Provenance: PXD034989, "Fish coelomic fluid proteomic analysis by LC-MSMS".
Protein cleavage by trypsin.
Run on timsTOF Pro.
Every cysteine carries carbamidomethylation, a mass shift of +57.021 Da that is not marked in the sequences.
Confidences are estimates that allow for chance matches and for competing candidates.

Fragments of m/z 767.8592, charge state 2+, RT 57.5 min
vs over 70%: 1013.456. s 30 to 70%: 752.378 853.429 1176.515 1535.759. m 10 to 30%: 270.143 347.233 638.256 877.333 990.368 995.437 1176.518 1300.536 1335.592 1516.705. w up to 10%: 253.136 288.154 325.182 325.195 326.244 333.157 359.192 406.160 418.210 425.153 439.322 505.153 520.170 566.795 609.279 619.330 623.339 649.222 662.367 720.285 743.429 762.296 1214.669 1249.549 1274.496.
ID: SLSAYCTEEFSIK [99%]
PTMs: only the fixed ones | Matched intensity: 46% | Bonds covered: 7 of 12 | Observed mass: 1533.704 Da
Matched peaks: [(1013.456, "y8"), (853.429, "y7"), (752.378, "y6"), (1176.518, "y9"), (347.233, "y3"), (995.437, "y8-H2O"), (270.143, "b3-H2O"), (418.210, "y7-H2O^2+"), (520.170, "internal CTEE"), (623.339, "y5"), (288.154, "b3"), (359.192, "b4"), (406.160, "internal EEF")]